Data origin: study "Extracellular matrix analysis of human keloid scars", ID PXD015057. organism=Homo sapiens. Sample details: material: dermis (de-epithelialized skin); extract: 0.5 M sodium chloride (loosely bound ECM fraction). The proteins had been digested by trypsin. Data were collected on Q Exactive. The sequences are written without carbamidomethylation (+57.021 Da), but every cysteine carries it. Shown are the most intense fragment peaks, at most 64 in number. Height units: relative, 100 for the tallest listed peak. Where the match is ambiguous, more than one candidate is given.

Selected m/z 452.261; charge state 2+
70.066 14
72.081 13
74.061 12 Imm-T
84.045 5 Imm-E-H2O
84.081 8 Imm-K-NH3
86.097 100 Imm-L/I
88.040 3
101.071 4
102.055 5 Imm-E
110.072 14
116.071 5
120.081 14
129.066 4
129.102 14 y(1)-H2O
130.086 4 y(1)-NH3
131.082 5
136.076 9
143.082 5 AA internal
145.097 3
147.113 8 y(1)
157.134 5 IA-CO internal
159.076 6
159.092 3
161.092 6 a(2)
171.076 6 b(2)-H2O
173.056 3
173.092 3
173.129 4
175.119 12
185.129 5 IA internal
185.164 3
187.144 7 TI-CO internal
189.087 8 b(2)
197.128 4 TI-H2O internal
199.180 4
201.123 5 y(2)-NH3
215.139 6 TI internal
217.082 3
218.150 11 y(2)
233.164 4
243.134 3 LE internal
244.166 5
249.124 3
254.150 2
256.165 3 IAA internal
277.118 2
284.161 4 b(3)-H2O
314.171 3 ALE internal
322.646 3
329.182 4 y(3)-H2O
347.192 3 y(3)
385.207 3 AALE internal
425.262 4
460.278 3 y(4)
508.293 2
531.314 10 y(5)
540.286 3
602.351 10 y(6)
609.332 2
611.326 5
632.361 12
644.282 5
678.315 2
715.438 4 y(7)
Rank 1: STIAALEAK
Confidence in the match: firm
Modifications: none
Chemical formula: C39H70N10O14
Theoretical neutral mass: 902.5073 Da
Explained intensity: 60%
Cleavages seen: 7 of 8
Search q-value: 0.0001
From protein: Myosin-11 (MYH11, P35749)